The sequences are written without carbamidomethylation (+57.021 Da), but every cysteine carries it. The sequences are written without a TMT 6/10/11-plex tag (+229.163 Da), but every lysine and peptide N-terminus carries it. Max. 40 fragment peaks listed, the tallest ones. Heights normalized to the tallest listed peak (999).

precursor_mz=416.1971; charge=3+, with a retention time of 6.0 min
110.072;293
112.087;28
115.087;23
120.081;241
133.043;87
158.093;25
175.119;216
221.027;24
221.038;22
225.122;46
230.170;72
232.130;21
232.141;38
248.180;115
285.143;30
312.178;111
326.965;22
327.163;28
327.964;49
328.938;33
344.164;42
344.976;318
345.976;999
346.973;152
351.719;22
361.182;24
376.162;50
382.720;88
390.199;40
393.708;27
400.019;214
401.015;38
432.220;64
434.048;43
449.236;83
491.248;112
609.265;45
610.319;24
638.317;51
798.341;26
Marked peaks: 110.07 imm. H; 120.08 imm. F; 175.12 y1; 491.25 b2; 312.18 y2; 133.04 imm. C(cam); 449.24 y3; 230.17 intact tag; 638.32 b3; 225.12 y3 2+; 609.27 y4; 390.20 b1; 112.09 imm. R-NH3; 798.34 b4; 158.09 y1-NH3; 610.32 a3
Suggested sequence: CTFCHHR, high
Modifications: only the fixed ones
Formula: C49[13C]4H80N17[15N]O13S2
Calculated monoisotopic mass: 1245.5698 Da
Backbone bonds with an ion: 6 of 6
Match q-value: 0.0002

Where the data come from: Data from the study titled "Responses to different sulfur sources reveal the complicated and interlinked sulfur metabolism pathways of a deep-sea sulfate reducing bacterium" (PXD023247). The biological source of the sample is Oceanidesulfovibrio marinus. Sample details: run type: fraction series; strain: CS1; material: cells. The digest was prepared with trypsin. Precursors were fragmented using HCD; instrument: Q Exactive Plus.